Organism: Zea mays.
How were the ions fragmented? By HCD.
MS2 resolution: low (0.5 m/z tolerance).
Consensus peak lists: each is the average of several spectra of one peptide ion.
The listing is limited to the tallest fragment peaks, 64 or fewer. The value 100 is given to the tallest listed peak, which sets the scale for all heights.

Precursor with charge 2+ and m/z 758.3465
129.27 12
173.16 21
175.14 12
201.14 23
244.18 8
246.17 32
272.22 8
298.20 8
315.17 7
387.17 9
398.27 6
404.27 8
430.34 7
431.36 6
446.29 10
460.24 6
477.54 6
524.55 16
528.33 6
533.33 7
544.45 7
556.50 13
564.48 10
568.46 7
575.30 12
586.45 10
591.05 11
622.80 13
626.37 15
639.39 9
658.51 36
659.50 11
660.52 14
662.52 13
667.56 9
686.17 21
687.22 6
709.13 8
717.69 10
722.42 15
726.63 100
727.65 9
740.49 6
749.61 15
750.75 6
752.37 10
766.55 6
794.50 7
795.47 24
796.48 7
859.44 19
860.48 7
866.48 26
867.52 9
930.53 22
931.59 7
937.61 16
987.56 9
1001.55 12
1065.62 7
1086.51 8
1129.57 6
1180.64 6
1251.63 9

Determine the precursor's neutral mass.
1514.678 Da, i.e. (m/z − 1.00728) × 2.

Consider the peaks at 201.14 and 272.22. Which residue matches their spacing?
The gap is 71.08, which matches alanine (A), residue mass 71.04.

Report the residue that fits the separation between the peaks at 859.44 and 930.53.
It works out to 71.09, which fits alanine (A) (residue mass 71.04).

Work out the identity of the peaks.
y1 +R at 175.14, y2 +A at 246.17, y4 +AE at 446.29, y5 +E at 575.30, y6 +M[+15.9949] at 722.42, y7 +H at 859.44, y7²⁺ at 430.34, y8 +A at 930.53, y9 +A at 1001.55, y10 +Q at 1129.57, y11²⁺ +D at 622.80, y12²⁺ +A at 658.51, b2 +SL at 201.14, b3 +A at 272.22, b4 +D at 387.17, b6 +QA at 586.45, b8 +AH at 794.50, b6-H2O at 568.46, b7-H2O at 639.39, a2 at 173.16, a3 at 244.18, precursor-H2O²⁺ at 749.61, y7 iso1 at 860.48, y8 iso1 at 931.59

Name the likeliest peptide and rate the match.
#1 SLADQAAHM[+15.9949]EAEAR - 99%